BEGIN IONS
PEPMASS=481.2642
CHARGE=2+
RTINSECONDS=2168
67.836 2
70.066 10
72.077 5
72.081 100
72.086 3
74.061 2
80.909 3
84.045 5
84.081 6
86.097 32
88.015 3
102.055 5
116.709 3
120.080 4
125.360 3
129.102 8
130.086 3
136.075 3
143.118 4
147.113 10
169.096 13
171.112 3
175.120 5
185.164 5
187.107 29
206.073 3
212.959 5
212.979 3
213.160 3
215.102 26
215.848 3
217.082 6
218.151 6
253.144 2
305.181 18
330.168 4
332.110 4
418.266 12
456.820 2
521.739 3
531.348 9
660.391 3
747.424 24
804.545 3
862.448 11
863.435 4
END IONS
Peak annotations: [(72.08, "imm(V)"), (84.05, "imm(E-H2O)"), (84.08, "imm(K-NH3)"), (86.10, "imm(L/I)"), (102.06, "imm(E)"), (129.10, "y1-H2O"), (130.09, "y1-NH3"), (147.11, "y1"), (187.11, "a2"), (215.10, "b2"), (217.08, "int SE"), (218.15, "y2"), (305.18, "y3"), (330.17, "int SEI"), (332.11, "int DSE"), (418.27, "y4"), (531.35, "y5"), (660.39, "y6"), (747.42, "y7"), (862.45, "y8")]
Rank 1: VDSEILSAK
Certainty: almost certain
Alternative assignments: none
Calculated monoisotopic mass: 960.5128 Da
Precursor error: +1.1 ppm
Intensity explained: 76%
Bond coverage: 8 of 8
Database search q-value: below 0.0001
Neutral mass: 960.514 Da
Order not fixed by the main ion series: none

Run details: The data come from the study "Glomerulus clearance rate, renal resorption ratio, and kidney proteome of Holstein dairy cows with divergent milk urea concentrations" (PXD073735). The sample under study is from Bos taurus. Sample details: strain: German Holstein; material: kidney cortex and medulla; medium: total mixed ration, 15% crude protein. The enzyme used for digestion was trypsin. MS/MS acquired on Q Exactive HF.